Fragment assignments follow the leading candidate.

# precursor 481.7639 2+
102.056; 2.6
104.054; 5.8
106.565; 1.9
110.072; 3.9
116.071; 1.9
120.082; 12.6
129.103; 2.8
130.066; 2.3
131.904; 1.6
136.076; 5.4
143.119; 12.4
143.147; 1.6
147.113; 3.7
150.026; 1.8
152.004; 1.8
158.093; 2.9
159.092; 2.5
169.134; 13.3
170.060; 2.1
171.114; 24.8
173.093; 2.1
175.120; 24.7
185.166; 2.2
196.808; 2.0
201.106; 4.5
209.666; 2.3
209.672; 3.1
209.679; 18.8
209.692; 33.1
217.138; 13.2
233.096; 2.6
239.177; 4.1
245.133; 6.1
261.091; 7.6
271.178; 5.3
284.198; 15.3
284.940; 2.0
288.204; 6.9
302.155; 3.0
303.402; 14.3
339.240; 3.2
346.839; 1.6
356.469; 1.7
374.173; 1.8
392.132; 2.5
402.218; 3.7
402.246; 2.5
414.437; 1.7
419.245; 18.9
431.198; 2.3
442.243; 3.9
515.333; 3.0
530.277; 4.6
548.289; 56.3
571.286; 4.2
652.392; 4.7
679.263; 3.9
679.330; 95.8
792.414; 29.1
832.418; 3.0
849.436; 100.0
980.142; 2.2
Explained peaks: 175.120 is y1, 288.204 is y2, 419.245 is y3, 548.289 is y4, 679.330 is y5, 792.414 is y6, 849.436 is y7, 171.114 is b2, 284.198 is b3, 158.093 is y1-NH3, 271.178 is y2-NH3, 402.218 is y3-NH3, 530.277 is y4-H2O, 143.119 is a2, 217.138 is internal LM-CO, 233.096 is internal ME-CO, 245.133 is internal LM, 261.091 is internal ME, 302.155 is internal GLM, 374.173 is internal LME, 392.132 is internal MEM, 431.198 is internal GLME, 102.056 is imm. E, 104.054 is imm. M
Best match: LGLMEMIR
Assignment confidence: 99%
Elemental formula: C41H75N11O11S2
Intensity explained: 71%
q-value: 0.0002
Residues the ladder does not order: none

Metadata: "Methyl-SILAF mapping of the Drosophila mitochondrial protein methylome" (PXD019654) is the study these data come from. The sample is from Drosophila melanogaster. The sample was digested using trypsin. Acquired with HCD fragmentation.